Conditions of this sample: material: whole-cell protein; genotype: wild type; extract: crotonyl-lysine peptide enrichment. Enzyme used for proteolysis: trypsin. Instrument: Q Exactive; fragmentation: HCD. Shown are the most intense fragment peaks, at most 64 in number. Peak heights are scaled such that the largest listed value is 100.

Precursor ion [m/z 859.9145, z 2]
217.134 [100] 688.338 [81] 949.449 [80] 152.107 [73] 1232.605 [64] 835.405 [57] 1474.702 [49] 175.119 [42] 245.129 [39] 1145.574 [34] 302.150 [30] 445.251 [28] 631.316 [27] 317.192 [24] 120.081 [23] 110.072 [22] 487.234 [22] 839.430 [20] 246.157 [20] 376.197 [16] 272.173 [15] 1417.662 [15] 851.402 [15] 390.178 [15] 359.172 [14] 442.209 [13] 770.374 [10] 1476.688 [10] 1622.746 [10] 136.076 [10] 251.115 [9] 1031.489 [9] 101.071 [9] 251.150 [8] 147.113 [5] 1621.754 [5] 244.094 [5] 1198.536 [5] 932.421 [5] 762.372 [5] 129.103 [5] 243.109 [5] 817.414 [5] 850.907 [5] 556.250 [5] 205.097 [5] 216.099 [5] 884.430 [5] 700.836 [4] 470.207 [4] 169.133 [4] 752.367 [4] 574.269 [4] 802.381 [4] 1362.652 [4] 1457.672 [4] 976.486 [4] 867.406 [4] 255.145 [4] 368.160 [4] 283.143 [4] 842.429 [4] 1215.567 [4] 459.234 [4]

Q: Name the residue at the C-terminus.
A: Arginine (R)

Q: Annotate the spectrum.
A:
175.119 y1 +R
246.157 y2 +A
317.192 y3 +A
445.251 y4 +Q
631.316 y6 +GE
688.338 y7 +G
835.405 y8 +F
949.449 y9 +N
1145.574 y10 +K(cr)
1232.605 y11 +S
1474.702 y14 +GGQ
1621.754 y15 +F
245.129 b2 +PF
302.150 b3 +G
359.172 b4 +G
487.234 b5 +Q
574.269 b6 +S
770.374 b7 +K(cr)
884.430 b8 +N
1031.489 b9 +F
932.421 y9-NH3
1215.567 y11-NH3
700.836 y13-NH3²⁺
1457.672 y14-NH3
802.381 y15-H2O²⁺
470.207 b5-NH3
556.250 b6-H2O
752.367 b7-H2O
867.406 b8-NH3
217.134 a2
459.234 a5
850.907 precursor-H2O²⁺
851.402 precursor-NH3²⁺
205.097 internal-FG
216.099 internal-QS
243.109 internal-GGQ
244.094 internal-GGE
390.178 internal-FGGQ
101.071 Q immonium
120.081 F immonium
1622.746 y15+i

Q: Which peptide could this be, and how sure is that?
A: PFGGQSK(cr)NFGGEQAAR, 0.90